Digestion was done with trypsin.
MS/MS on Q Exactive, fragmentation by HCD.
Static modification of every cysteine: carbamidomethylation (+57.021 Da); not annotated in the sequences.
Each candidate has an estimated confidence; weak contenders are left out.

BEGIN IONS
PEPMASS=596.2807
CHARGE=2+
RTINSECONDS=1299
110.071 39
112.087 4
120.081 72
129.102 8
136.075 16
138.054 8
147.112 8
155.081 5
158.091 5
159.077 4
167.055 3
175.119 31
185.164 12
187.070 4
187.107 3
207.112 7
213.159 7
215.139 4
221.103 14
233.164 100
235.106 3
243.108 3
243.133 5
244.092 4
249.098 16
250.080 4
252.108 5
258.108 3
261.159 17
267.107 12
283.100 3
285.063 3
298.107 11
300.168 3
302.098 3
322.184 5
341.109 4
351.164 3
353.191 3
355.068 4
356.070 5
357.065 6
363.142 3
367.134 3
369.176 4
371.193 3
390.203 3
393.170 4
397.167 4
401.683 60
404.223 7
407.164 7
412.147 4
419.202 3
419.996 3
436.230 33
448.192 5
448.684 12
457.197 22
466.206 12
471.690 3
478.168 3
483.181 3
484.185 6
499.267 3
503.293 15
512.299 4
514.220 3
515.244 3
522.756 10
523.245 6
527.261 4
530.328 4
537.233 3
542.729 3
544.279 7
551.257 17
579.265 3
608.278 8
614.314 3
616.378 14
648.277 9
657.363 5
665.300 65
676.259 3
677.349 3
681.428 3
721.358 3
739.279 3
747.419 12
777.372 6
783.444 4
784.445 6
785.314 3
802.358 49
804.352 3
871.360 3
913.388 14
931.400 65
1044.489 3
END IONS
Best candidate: FIEHNDNFR
Assignment confidence: 99%
Formula: C53H74N16O16
Calculated mass: 1190.5469 Da
Error: -0.0 ppm
Backbone bonds with an ion: 8 of 8
Precursor neutral mass: 1190.547 Da
Cleavage: one end was not made by the enzyme
Residues the ladder does not order: none
Marked peaks: {"110.071": "immonium H", "112.087": "immonium R-NH3", "120.081": "immonium F", "158.091": "y1-NH3", "175.119": "y1", "215.139": "internal IE-CO", "233.164": "a2", "243.133": "internal IE", "249.098": "internal EH-H2O", "252.108": "internal HN", "261.159": "b2", "267.107": "internal EH", "322.184": "y2", "367.134": "internal HND", "390.203": "b3", "393.170": "y6-NH3(2+)", "401.683": "y6(2+)", "419.202": "y3-NH3", "436.230": "y3", "457.197": "y7-H2O(2+)", "466.206": "y7(2+)", "499.267": "a4", "527.261": "b4", "551.257": "y4", "648.277": "y5-NH3", "665.300": "y5", "802.358": "y6", "913.388": "y7-H2O", "931.400": "y7", "1044.489": "y8"}